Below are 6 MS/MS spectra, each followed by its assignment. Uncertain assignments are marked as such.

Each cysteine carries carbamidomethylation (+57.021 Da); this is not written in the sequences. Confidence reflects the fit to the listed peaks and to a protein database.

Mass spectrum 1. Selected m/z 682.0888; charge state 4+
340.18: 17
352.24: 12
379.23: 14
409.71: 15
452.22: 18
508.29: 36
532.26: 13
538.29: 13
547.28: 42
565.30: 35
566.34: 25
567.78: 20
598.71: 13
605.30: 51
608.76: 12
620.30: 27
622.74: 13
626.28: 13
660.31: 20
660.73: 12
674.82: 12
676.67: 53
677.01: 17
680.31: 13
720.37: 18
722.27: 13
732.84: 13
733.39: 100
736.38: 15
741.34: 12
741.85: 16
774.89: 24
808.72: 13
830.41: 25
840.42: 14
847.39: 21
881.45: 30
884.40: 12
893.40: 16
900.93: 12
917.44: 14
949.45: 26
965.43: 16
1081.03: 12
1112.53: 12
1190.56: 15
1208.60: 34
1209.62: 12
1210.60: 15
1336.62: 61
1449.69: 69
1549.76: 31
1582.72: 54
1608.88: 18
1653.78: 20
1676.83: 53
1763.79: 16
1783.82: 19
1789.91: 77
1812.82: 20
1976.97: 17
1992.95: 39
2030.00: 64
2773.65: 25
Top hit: EGPAPIPAPLEATGSEPTEDAEGHKPK
Confidence in the match: 90%
Marked peaks:
733.39 → b8
1582.72 → y15
547.28 → b6-H2O
1992.95 → y19
565.30 → b6
1208.60 → y11
881.45 → y8
566.34 → y5
660.31 → y12-H2O++
1653.78 → y16
452.22 → b5
340.18 → int(PLE)
1190.56 → y11-H2O
379.23 → int(PAPI)
732.84 → y14-NH3++
1081.03 → y21++
741.34 → y14++

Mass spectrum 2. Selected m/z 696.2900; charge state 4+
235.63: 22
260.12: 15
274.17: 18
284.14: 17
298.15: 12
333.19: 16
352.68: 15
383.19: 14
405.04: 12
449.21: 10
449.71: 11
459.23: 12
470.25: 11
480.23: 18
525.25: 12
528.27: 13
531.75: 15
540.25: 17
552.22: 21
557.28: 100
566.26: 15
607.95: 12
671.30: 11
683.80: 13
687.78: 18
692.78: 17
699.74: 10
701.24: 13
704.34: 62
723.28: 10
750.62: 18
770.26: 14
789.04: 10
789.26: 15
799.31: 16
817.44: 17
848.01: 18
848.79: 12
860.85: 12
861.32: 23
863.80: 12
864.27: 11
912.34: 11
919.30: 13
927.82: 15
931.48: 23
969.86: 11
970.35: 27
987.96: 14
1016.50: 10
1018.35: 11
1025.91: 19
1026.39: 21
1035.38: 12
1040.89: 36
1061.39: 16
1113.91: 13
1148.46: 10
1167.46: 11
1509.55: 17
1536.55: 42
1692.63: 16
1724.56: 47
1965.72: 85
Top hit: CCYGEFPFEELTQCADAHLFCK
Confidence in the match: 60%
Marked peaks:
1061.39 → b8
352.68 → y5++

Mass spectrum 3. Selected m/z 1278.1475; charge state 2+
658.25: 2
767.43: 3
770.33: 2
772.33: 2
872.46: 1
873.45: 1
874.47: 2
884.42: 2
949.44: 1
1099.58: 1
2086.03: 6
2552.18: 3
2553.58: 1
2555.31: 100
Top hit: GIALDPTVGYLFFSDWGSLSGQPK
Confidence in the match: 60%
Marked peaks:
2086.03 → y19
767.43 → b8

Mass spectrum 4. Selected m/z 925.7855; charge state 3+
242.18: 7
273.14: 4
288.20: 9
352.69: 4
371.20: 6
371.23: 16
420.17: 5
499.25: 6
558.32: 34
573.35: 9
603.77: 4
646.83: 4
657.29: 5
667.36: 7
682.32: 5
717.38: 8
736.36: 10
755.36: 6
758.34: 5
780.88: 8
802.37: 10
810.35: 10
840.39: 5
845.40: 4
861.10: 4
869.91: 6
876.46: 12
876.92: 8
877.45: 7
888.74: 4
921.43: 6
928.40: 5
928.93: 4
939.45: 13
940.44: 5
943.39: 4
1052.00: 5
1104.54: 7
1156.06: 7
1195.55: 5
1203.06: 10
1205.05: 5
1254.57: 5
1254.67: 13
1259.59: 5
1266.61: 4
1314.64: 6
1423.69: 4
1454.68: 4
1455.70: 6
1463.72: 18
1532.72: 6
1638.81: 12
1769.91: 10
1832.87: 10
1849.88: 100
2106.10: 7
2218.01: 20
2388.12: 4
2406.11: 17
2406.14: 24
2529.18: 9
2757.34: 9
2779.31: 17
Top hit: IKEPNQSCINQYTFIHEDPNTVK
Confidence in the match: 90%
Marked peaks:
558.32 → y5
2218.01 → b18
1463.72 → y12
371.23 → b3
939.45 → y8
1203.06 → y20++
242.18 → b2
921.43 → y8-H2O
1052.00 → b17++
2388.12 → y20-NH3

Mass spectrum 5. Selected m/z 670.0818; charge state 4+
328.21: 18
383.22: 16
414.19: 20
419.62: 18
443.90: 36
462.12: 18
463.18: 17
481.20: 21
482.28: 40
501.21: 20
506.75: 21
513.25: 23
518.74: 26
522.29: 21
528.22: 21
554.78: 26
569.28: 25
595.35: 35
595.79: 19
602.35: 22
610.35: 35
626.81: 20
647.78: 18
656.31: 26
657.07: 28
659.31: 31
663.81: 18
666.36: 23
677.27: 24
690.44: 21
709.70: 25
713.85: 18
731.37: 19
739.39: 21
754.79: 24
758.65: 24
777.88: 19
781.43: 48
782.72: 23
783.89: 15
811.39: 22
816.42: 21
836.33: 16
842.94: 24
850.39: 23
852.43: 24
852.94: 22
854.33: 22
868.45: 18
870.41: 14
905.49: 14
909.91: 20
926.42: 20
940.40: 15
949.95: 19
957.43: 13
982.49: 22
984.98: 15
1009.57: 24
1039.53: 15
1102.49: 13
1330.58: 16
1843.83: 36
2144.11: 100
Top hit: ETTSDPSRTPEEEPLNLEGLVAHR
Confidence in the match: 90%
Marked peaks:
2144.11 → y19
781.43 → y7
482.28 → y4
842.94 → y15-H2O++
782.72 → y21+++
816.42 → y22+++
383.22 → y3
1330.58 → b12
957.43 → b9-H2O

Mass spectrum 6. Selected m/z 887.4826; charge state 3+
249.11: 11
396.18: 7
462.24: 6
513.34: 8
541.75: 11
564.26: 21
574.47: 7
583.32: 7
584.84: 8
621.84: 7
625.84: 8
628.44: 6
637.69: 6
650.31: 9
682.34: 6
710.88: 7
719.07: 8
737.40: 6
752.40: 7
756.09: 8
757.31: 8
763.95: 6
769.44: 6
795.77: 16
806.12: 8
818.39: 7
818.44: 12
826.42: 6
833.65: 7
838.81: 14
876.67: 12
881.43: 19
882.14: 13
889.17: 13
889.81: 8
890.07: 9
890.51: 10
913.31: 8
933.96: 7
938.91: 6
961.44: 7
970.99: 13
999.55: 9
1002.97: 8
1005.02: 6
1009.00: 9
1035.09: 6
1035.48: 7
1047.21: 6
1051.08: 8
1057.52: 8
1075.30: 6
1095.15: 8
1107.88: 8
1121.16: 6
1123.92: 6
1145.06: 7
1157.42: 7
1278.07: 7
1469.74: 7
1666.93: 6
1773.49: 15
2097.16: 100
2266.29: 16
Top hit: KATLVLSSLHDFKPELFGLPAFTE
Confidence in the match: 90%
Marked peaks:
2097.16 → b19
564.26 → y5
881.43 → y8
249.11 → y2
890.51 → b16++
1009.00 → y18-H2O++
513.34 → b5
396.18 → y3
769.44 → b14++
1666.93 → b15

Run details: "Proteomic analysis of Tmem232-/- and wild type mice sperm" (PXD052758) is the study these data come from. Sample origin: Mus musculus. The study asks how loss of the transmembrane protein TMEM232 causes immotile, malformed sperm and male infertility in mice. Sperm from caudal epididymides of three Tmem232 knockout and three wild-type adult mice were compared by TMT-labelled quantitative proteomics. The digest was prepared with trypsin. Spectrometer: timsTOF Pro. Fragment m/z values are singly charged equivalents where a charge could be assigned, and as recorded otherwise.